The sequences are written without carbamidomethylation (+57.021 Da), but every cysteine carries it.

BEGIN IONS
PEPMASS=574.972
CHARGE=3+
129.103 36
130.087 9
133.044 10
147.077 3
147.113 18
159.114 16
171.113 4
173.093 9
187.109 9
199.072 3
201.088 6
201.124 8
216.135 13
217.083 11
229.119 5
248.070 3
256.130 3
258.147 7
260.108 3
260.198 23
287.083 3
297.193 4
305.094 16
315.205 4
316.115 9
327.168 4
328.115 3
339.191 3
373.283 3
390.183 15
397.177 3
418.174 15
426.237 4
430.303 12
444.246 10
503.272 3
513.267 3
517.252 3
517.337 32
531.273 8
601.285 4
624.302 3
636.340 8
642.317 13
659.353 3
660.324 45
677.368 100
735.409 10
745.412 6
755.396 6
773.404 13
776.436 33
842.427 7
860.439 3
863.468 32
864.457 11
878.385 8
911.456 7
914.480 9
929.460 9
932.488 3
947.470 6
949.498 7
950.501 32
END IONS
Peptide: SKVESELSSVCSGILK
Probability correct: 0.99
Bond coverage: 14 of 15
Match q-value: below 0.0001
Observed mass: 1721.894 Da
Residues whose order the peaks leave open: S1-K2
Fragment ions: 129.103: y(1)-H2O | 130.087: y(1)-NH3 | 133.044: Imm-C(cam) | 147.113: y(1) | 159.114: int(SV-CO) | 171.113: int(GI) | 187.109: int(SV) | 199.072: int(ES-H2O) | 201.124: int(LS) | 216.135: b(2) | 217.083: int(ES) | 229.119: int(VE) | 248.070: int(CS) | 258.147: int(SGI) | 260.108: int(VC) | 260.198: y(2) | 287.083: int(CSG-H2O) | 297.193: b(3)-H2O | 305.094: int(CSG) | 315.205: b(3) | 339.191: y(6)++ | 373.283: y(3) | 418.174: int(CSGI) | 426.237: b(4)-H2O | 430.303: y(4) | 444.246: b(4) | 513.267: b(5)-H2O | 517.337: y(5) | 531.273: b(5) | 642.317: b(6)-H2O | 659.353: y(6)-H2O | 660.324: b(6) | 677.368: y(6) | 745.412: a(7) | 755.396: b(7)-H2O | 773.404: b(7) | 776.436: y(7) | 842.427: b(8)-H2O | 860.439: b(8) | 863.468: y(8) | 929.460: b(9)-H2O | 932.488: y(9)-H2O | 947.470: b(9) | 950.501: y(9)

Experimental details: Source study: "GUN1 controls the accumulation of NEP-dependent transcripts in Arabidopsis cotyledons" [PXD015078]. Organism: Arabidopsis thaliana. For digestion, trypsin was used. The instrument used was Q Exactive.